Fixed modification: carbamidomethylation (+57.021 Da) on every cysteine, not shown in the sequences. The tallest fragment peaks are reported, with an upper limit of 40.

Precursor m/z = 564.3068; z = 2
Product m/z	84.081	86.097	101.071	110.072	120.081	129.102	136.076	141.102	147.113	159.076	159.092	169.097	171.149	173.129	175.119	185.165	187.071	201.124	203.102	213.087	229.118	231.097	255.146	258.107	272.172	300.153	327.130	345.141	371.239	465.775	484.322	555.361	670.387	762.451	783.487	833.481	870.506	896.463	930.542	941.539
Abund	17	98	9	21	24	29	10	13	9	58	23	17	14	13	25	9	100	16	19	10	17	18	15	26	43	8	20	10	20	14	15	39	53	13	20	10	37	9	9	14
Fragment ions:
* 86.097 = immonium L/I
* 159.076 = a2
* 173.129 = int(SL-CO)
* 175.119 = y1
* 187.071 = b2
* 201.124 = int(SL)
* 229.118 = int(LD)
* 255.146 = y2-NH3
* 258.107 = b3
* 272.172 = y2
* 300.153 = int(LDA)
* 327.130 = b4-H2O
* 345.141 = b4
* 371.239 = y3
* 484.322 = y4
* 555.361 = y5
* 670.387 = y6
* 870.506 = y8
* 941.539 = y9
Candidates, best first: {"DAASLDALVPR": "confident"}
Formula: C48H82N14O17
Theoretical neutral mass: 1126.5982 Da
Precursor error: +0.7 ppm
Backbone bonds with an ion: 9 of 10
From protein: Saccharopine dehydrogenase NADP binding domain-containing protein (MXAN_4435, Q1D417)
Protein positions: 74-84

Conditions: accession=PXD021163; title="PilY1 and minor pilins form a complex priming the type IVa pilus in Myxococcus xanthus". The sample comes from Myxococcus xanthus DK 1622. Recorded for this sample: strain: DK1622 derivative. For digestion, trypsin was used. Data were collected on Q Exactive.